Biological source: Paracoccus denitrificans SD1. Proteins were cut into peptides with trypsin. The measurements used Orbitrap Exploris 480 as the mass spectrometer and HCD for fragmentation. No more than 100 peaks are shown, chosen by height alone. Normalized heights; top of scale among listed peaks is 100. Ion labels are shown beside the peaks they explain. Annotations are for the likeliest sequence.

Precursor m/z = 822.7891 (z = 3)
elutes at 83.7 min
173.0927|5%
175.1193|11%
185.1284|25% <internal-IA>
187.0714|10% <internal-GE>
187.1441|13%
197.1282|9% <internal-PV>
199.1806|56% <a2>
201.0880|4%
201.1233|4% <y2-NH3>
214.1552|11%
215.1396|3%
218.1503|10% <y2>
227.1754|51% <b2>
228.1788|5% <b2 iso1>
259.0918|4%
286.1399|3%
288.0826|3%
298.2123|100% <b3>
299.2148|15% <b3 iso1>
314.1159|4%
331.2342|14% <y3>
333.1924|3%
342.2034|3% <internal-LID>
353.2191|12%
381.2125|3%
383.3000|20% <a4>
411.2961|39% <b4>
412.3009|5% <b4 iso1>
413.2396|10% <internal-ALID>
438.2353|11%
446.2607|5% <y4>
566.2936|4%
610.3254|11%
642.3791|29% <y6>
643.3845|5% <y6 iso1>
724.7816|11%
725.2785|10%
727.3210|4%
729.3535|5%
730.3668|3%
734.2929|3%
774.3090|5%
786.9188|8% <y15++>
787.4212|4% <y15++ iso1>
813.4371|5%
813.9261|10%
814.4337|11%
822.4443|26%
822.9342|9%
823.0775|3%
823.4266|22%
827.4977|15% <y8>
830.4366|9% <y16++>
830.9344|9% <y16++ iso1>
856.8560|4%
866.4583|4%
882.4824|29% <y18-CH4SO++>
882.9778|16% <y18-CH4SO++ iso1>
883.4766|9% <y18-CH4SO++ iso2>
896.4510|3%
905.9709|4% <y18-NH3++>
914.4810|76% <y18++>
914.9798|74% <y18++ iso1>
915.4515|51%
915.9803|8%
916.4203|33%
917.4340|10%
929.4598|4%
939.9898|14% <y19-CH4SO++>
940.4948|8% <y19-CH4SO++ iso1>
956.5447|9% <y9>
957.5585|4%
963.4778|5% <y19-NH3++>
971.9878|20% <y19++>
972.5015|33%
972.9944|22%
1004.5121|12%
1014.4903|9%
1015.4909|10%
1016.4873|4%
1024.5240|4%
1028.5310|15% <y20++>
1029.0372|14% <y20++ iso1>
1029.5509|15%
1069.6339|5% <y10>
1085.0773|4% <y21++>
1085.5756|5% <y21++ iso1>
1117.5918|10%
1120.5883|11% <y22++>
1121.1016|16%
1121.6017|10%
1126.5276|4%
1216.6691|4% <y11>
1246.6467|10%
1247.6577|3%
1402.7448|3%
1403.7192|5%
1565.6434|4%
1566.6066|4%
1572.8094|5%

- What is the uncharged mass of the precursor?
  2465.345 Da, calculated as (m/z − 1.00728) × 3.

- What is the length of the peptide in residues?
  24 residues long.

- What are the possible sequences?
  IIALIDPASGGELM(+15.99)IEGKPVDIAK
Match probability: 0.99

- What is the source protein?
  ABC transporter related protein (Pden_1667, A1B2M0), residues 62 to 85.

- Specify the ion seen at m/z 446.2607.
  m/z 446.2607 = y4; the last 4 residues (DIAK), charge 1+.

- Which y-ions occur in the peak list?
  y2, y3, y4, y6, y8, y9, y10, y11, y15, y16, y18, y19, y20, y21 and y22.

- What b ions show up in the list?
  b2, b3 and b4.